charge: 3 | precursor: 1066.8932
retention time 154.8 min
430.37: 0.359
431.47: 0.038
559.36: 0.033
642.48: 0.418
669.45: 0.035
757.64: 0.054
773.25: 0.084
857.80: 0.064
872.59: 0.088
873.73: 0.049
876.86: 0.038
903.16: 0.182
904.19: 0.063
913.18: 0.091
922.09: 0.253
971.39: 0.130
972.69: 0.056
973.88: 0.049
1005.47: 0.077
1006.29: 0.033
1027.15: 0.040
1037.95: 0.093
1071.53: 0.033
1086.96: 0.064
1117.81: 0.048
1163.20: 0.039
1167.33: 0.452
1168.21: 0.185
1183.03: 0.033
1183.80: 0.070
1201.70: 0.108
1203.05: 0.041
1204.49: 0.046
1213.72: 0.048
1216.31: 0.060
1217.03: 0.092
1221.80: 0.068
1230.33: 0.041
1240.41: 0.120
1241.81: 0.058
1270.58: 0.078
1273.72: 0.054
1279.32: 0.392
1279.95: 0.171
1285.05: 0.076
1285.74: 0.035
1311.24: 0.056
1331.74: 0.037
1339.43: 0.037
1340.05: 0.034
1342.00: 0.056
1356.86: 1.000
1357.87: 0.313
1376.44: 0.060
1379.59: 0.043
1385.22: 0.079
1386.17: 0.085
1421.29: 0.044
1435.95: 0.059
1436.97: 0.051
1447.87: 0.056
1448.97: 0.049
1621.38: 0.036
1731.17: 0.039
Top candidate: NRPTSITWDGLDPGKLYTLVLTDPDAPSR
Probability correct: 90%
PTMs: none | Elemental formula: C142H224N38O46 | Calculated mass: 3197.6357 Da | Precursor error: +6.9 ppm | Intensity explained: 49% | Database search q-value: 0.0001 | Protein: Phosphatidylethanolamine-binding protein 1 (PEBP1, P13696) | Location: 48-76 | Precursor neutral mass: 3197.658 Da | Order taken from the database: N1-I6, T7-D9, G10-L11, P13-L16, Y17-T18, L19-T22, P24-D25, A26-R29
Ion assignments: y4 430.37, y6 642.48, y11 1183.80, y13 1447.87, y17++ 922.09, b6 669.45, b9 1071.53, b11 1241.81, b12 1356.86, b22++ 1221.80, b23++ 1279.32, y17-H2O++ 913.18, y19-H2O++ 1027.15, b25-H2O++ 1376.44, a11 1213.72, y4 isotope 431.47, b12 isotope 1357.87, y13 isotope 1448.97

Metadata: The origin of the sample is Bos taurus. Experimental condition: material: brain cortex; health: healthy; treatment: adult (7-12 years). Proteins were subjected to digestion with trypsin. Instrument used: LTQ Orbitrap. Fragmentation used: CID. Low-resolution MS/MS; allow 0.5 m/z on fragment masses.